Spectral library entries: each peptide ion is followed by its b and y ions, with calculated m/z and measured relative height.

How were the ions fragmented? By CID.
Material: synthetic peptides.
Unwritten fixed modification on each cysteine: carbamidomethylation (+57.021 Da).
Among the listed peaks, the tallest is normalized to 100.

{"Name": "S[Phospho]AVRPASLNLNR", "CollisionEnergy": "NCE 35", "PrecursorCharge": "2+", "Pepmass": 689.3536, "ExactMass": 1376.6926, "mz": [239.043,331.655,402.246,431.713,494.212,516.289,520.802,545.276,570.336,591.265,602.298,605.854,629.373,662.302,716.405,749.334,862.418,884.495,976.461,1089.545,1203.588], "rel_int": [2.0,1.0,3.0,6.0,39.0,4.0,100.0,1.0,68.0,9.0,3.0,70.0,3.0,8.0,5.0,1.0,3.0,96.0,2.0,2.0,2.0], "annotation": ["b2","b6(2+)","y3","b8(2+)","b4","y4","y9(2+)","b10(2+)","y10(2+)","b5","b11(2+)","y11(2+)","y5","b6","y6","b7","b8","y8","b9","b10","b11"]}

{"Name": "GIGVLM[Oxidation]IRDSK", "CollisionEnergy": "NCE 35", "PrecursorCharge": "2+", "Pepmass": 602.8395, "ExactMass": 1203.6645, "mz": [228.134,234.145,327.203,349.172,428.757,440.287,486.271,489.276,505.273,517.787,529.787,574.329,587.322,618.357,700.406,765.392,856.507,878.476,971.534,977.545,1034.566,1058.566], "rel_int": [9.0,44.0,10.0,4.0,1.0,11.0,18.0,10.0,15.0,61.0,3.0,12.0,7.0,16.0,3.0,24.0,8.0,49.0,100.0,3.0,13.0,11.0], "annotation": ["b3","y2","b4","y3","b8(2+)","b5","b9(2+)","y8(2+)","y4","y9(2+)","b10(2+)","y10(2+)","b6","y5","b7","y6","b8","y7","b9","y8","y9","b10"]}

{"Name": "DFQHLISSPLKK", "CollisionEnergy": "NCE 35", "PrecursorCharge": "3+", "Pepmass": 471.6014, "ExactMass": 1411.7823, "mz": [147.113,243.176,263.103,275.208,286.692,321.156,330.208,377.698,386.750,388.292,391.161,421.214,443.292,464.730,485.345,511.821,513.256,528.220,572.377,575.851,633.846,641.304,649.385,659.409,754.388,772.493,841.420,885.577,928.452,1138.589], "rel_int": [2.3,17.0,15.9,2.3,11.4,5.7,20.5,15.9,6.8,4.5,3.4,14.8,9.1,8.0,47.7,28.4,2.3,5.7,19.3,100.0,2.3,44.3,6.8,97.7,19.3,6.8,4.5,2.3,2.3,2.3], "annotation": ["y1","y4(2+)","b2","y2","y5(2+)","b5(2+)","y6(2+)","b6(2+)","y7(2+)","y3","b3","b7(2+)","y8(2+)","b8(2+)","y4","y9(2+)","b9(2+)","b4","y5","y10(2+)","b11(2+)","b5","y11(2+)","y6","b6","y7","b7","y8","b8","b10"]}

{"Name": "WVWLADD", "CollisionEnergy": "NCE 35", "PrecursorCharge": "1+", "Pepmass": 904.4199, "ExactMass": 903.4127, "mz": [286.155,320.109,433.193,472.234,585.318,619.272,656.355,718.341,771.382], "rel_int": [9.0,2.0,5.0,46.0,48.0,80.0,100.0,4.0,83.0], "annotation": ["b2","y3","y4","b3","b4","y5","b5","y6","b6"]}

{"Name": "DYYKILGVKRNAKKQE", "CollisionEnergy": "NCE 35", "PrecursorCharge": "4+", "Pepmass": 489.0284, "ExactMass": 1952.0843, "mz": [148.060,276.119,279.098,367.556,386.563,404.214,424.258,427.226,437.249,442.161,450.922,461.953,474.602,476.761,501.296,517.300,532.309,550.830,559.005,559.998,570.256,579.341,603.346,613.360,618.859,635.883,683.340,692.425,717.389,775.446,839.494], "rel_int": [3.6,3.6,3.6,3.6,23.6,5.5,47.3,1.8,7.3,12.7,3.6,9.1,5.5,3.6,14.6,5.5,3.6,10.9,1.8,10.9,34.5,100.0,67.3,3.6,5.5,90.9,30.9,12.7,1.8,9.1,1.8], "annotation": ["y1","y2","b2","y9(3+)","y10(3+)","y3","y11(3+)","b7(2+)","y7(2+)","b3","b11(3+)","y12(3+)","b12(3+)","b8(2+)","y8(2+)","b13(3+)","y4","y9(2+)","y14(3+)","b14(3+)","b4","y10(2+)","y5","y15(3+)","b10(2+)","y11(2+)","b5","y12(2+)","y6","b13(2+)","b14(2+)"]}

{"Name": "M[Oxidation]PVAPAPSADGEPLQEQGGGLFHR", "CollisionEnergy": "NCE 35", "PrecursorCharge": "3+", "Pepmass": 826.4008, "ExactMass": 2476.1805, "mz": [344.164,415.201,459.246,583.291,669.849,686.373,743.395,762.881,767.376,871.453,899.429,947.956,953.440,983.474,1000.496,1032.001,1067.519,1117.053,1128.554,1139.504,1152.042,1165.580,1236.557,1338.691,1524.755], "rel_int": [3.0,10.0,2.0,2.0,17.0,1.0,4.0,10.0,2.0,3.0,1.0,22.0,3.0,6.0,3.0,100.0,35.0,9.0,1.0,6.0,1.0,4.0,2.0,4.0,2.0], "annotation": ["b3","b4","y3","b6","y12(2+)","y6","y7","y14(2+)","b8","y8","y17(2+)","y18(2+)","b10","y19(2+)","y9","y20(2+)","y21(2+)","y22(2+)","y10","b12","b23(2+)","y23(2+)","b13","y12","y14"]}

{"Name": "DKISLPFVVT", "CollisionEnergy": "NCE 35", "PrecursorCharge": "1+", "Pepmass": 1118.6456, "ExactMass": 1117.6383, "mz": [444.245,557.329,562.324,654.382,675.408,762.440,801.451,875.524,900.519,999.587,1003.619], "rel_int": [2.0,14.0,26.0,1.0,4.0,2.0,7.0,1.0,49.0,100.0,9.0], "annotation": ["b4","b5","y5","b6","y6","y7","b7","y8","b8","b9","y9"]}

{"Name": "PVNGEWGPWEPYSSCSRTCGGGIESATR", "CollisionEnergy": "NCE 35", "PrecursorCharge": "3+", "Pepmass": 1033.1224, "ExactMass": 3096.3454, "mz": [338.685,368.193,434.236,497.235,563.278,632.807,683.315,733.384,740.336,756.338,790.405,799.854,843.370,847.427,924.902,973.428,995.431,1007.457,1023.468,1108.505,1130.989,1152.511,1154.481,1179.516,1182.992,1208.026,1264.606,1301.066,1332.566,1365.587,1394.098,1411.600,1412.627,1451.119,1462.124,1500.654], "rel_int": [1.0,1.0,4.0,5.0,2.0,1.0,7.0,1.0,4.0,4.0,1.0,4.0,8.0,5.0,4.0,78.0,5.0,9.0,4.0,2.0,4.0,8.0,2.0,63.0,1.0,100.0,1.0,69.0,3.0,9.0,13.0,1.0,2.0,25.0,2.0,3.0], "annotation": ["y6(2+)","b4","y4","b5","y5","y12(2+)","b6","y7","b7","y14(2+)","y8","y15(2+)","y16(2+)","y9","y17(2+)","y18(2+)","b17(2+)","y10","b9","y11","y20(2+)","b10","b20(2+)","y21(2+)","b21(2+)","y22(2+)","y12","y23(2+)","b24(2+)","y24(2+)","y25(2+)","b26(2+)","b12","y26(2+)","b27(2+)","y27(2+)"]}

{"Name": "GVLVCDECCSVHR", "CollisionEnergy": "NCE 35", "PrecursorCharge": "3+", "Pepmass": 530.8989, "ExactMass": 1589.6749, "mz": [157.097,270.181,369.250,474.195,611.724,661.258,717.800], "rel_int": [2.0,9.0,6.0,1.0,29.0,59.0,100.0], "annotation": ["b2","b3","b4","y7(2+)","y9(2+)","y10(2+)","y11(2+)"]}

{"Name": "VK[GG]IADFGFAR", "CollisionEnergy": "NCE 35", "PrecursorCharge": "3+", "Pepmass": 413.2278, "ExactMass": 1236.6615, "mz": [175.119,197.116,225.627,228.152,246.156,263.671,299.161,321.184,342.214,356.674,392.193,393.224,394.719,423.229,448.735,450.246,455.298,496.764,526.335,532.282,569.804,597.314,641.362,712.341,788.430,845.452], "rel_int": [3.0,14.0,20.0,1.0,55.0,2.0,50.0,12.0,6.0,9.0,3.0,60.0,92.0,23.0,10.0,100.0,3.0,19.0,7.0,3.0,1.0,6.0,34.0,2.0,9.0,4.0], "annotation": ["y1","y3(2+)","y4(2+)","b3(2+)","y2","b4(2+)","y5(2+)","b5(2+)","b2","y6(2+)","y7(2+)","y3","b6(2+)","b7(2+)","y8(2+)","y4","b3","b8(2+)","b4","b9(2+)","y9(2+)","y5","b5","y6","b6","b7"]}

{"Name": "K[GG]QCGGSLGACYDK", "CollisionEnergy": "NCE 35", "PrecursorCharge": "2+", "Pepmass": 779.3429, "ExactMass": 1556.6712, "mz": [262.140,371.204,423.200,425.203,514.229,531.234,567.245,585.234,588.256,594.245,645.277,648.777,656.271,658.274,706.290,713.292,732.309,826.376,845.393,902.415,913.408,970.430,973.452,1027.451,1133.483,1187.482,1296.546,1315.541,1411.573], "rel_int": [4.0,20.0,1.0,12.0,4.0,16.0,4.0,37.0,5.0,1.0,5.0,2.0,13.0,3.0,5.0,55.0,11.0,19.0,24.0,7.0,13.0,14.0,22.0,43.0,10.0,100.0,9.0,5.0,13.0], "annotation": ["y2","b2","b7(2+)","y3","y10(2+)","b3","b10(2+)","y4","b4","y11(2+)","b5","b11(2+)","y5","y12(2+)","b12(2+)","y6","b6","y7","b7","b8","y8","y9","b9","y10","b10","y11","b11","y12","b12"]}

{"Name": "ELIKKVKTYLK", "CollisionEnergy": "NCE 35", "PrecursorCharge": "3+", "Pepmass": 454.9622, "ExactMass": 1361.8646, "mz": [147.113,243.134,376.239,420.289,423.260,440.287,504.334,524.308,552.345,560.876,608.887,617.418,652.403], "rel_int": [11.1,5.6,16.7,16.7,11.1,27.8,33.3,22.2,11.1,38.9,100.0,16.7,5.6], "annotation": ["y1","b2","y6(2+)","b7(2+)","y3","y7(2+)","y8(2+)","y4","b9(2+)","y9(2+)","b10(2+)","y10(2+)","y5"]}

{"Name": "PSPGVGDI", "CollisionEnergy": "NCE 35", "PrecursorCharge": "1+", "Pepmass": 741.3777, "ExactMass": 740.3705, "mz": [438.235,495.256,557.293,610.283,644.325], "rel_int": [5.0,1.0,100.0,11.0,2.0], "annotation": ["b5","b6","y6","b7","y7"]}